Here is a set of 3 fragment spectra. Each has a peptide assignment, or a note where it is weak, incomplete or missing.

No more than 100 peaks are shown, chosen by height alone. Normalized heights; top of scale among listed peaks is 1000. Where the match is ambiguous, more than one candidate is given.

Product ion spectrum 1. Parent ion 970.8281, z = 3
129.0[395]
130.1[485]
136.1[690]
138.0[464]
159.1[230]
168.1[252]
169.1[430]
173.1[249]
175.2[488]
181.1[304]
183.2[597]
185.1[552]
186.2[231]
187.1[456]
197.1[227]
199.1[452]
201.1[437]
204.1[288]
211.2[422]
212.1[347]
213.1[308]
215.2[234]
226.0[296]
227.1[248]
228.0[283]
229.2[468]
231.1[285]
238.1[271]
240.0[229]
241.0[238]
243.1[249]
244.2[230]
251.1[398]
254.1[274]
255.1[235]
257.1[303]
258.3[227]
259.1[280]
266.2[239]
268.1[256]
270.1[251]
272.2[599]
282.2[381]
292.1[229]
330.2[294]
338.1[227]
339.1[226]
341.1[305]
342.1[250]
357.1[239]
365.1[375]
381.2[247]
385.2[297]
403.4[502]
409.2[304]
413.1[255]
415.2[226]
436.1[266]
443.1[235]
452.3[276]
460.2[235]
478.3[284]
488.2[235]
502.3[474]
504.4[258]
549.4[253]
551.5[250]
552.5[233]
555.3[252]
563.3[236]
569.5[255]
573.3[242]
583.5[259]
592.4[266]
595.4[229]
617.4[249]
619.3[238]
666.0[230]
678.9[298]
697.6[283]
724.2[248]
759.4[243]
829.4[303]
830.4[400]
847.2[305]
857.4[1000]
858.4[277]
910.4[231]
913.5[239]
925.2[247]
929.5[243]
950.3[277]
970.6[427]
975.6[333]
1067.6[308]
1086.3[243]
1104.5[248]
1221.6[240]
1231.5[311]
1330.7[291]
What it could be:
- IPVPSS(ph)PVPIATIDLVQQQTEDVMPR (70%)
- IPVPS(ph)SPVPIATIDLVQQQTEDVMPR (20%)
The fragments leave the site open.
Peak assignments for the leading candidate: y1 175.2; a2 183.2; b2 211.2; y2 272.2; a3 282.2; y3 403.4; y4 502.3; b6-H3PO4 563.3; y5 617.4; y11 2+ 666.0; b8-H3PO4 759.4; b8 857.4; b8 13C 858.4; y8 975.6; b10 1067.6; y10 1231.5; y11 1330.7

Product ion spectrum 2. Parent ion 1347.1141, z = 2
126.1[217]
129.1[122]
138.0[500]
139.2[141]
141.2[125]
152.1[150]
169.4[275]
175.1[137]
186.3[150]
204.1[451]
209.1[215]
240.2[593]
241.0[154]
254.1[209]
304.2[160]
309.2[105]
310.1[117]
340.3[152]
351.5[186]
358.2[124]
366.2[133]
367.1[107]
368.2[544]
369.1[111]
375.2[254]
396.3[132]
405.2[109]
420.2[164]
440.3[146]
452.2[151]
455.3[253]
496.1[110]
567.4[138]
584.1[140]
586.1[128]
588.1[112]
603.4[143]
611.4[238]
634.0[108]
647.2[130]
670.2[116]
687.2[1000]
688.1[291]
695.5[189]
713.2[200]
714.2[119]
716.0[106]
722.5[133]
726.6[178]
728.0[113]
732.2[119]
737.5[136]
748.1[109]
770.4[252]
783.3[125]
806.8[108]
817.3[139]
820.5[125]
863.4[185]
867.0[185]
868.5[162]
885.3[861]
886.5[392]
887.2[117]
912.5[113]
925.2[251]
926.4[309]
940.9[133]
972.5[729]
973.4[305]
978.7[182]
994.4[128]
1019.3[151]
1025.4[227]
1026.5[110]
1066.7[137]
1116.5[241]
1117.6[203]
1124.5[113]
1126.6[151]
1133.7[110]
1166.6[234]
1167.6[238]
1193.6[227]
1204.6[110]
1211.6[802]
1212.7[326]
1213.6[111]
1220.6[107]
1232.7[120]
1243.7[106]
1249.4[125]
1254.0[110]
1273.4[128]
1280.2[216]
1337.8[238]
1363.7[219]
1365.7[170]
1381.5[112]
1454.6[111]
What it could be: unknown

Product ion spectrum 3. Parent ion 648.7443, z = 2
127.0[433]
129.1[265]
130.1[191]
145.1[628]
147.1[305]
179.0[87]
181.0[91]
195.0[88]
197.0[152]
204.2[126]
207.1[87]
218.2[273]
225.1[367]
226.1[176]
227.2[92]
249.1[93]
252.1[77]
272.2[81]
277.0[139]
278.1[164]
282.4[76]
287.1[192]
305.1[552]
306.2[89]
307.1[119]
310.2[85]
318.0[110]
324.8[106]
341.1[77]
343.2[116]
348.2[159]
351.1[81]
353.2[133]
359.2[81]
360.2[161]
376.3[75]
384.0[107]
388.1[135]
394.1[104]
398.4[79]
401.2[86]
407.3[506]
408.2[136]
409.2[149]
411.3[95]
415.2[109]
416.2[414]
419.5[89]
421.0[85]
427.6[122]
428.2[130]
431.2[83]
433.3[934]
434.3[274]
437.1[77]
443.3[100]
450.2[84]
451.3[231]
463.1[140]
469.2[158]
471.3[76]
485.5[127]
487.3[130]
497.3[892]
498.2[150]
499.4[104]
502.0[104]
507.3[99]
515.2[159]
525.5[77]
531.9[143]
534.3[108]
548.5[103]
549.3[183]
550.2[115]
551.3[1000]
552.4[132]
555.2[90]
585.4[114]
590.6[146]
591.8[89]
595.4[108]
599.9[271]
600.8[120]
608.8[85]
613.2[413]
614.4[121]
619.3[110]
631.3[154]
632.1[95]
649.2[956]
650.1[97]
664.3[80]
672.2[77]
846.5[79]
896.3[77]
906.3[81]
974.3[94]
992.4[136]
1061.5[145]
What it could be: none found

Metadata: Taxon: Mus musculus. Spectrometer: Orbitrap Fusion Lumos. Low-resolution MS/MS; allow 0.5 m/z on fragment masses.